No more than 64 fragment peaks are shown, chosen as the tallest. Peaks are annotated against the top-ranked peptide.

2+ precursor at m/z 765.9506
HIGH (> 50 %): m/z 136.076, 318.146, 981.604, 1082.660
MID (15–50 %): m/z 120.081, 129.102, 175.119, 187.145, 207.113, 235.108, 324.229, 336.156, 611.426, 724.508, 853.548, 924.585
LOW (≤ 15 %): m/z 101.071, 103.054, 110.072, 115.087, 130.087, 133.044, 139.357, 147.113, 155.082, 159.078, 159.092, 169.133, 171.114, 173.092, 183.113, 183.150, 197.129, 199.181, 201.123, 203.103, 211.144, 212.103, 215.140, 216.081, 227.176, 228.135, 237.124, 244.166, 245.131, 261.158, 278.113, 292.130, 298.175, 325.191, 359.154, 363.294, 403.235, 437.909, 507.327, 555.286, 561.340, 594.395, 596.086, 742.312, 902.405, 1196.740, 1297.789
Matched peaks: immonium Y (136.076); AT-H2O internal (155.082); TG internal (159.078); AT internal (173.092); y1 (175.119); IP-CO internal (183.150); TI-CO internal (187.145); TI-H2O internal (197.129); LL-CO internal (199.181); a2 (207.113); IP internal (211.144); TI internal (215.140); LL internal (227.176); b2 (235.108); b3-H2O (318.146); IPL internal (324.229); b3 (336.156); TGAE internal (359.154); y5-NH3 (594.395); y5 (611.426); y6 (724.508); y7 (853.548); y8 (924.585); y9 (981.604); y10 (1082.660)
Peptide: YATITGAEIPLLLR
Conf.: confident, 99%
Alternatives: none
Modifications: none | Precursor error: +3.2 ppm | Intensity explained: 74% | Bond coverage: 9 of 13 | Residues whose order the peaks leave open: Y1-A2, P10-L13

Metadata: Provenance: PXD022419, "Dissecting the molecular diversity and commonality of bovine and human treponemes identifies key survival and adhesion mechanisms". Conditions of this sample: material: cell pellet. Digested with trypsin. These spectra were measured on Q Exactive.